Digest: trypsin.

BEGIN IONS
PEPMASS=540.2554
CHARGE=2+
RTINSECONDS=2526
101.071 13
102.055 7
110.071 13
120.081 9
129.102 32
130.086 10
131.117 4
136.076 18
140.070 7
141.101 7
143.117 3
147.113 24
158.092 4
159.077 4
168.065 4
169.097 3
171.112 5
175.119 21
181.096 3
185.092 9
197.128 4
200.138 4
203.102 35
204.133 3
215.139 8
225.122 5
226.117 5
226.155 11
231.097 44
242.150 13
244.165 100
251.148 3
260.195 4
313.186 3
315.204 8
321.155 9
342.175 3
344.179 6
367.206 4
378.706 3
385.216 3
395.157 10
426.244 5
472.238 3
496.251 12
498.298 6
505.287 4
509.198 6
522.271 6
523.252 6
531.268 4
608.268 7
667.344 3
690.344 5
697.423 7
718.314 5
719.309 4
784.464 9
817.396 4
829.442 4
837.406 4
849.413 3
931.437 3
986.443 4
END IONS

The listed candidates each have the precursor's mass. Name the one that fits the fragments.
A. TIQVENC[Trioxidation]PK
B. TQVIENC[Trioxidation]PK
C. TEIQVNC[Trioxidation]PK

Option: C; peptide: TEIQVNC[Trioxidation]PK.

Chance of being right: 0.90
Explained peaks:
101.071,imm. Q
102.055,imm. E
129.102,y1-H2O
130.086,y1-NH3
147.113,y1
203.102,a2
226.155,y2-H2O
231.097,b2
242.150,int. IQ
244.165,y2
342.175,int. QVN
344.179,b3
395.157,y3
472.238,b4
509.198,y4
608.268,y5
667.344,b6-H2O
719.309,y6-NH3
849.413,y7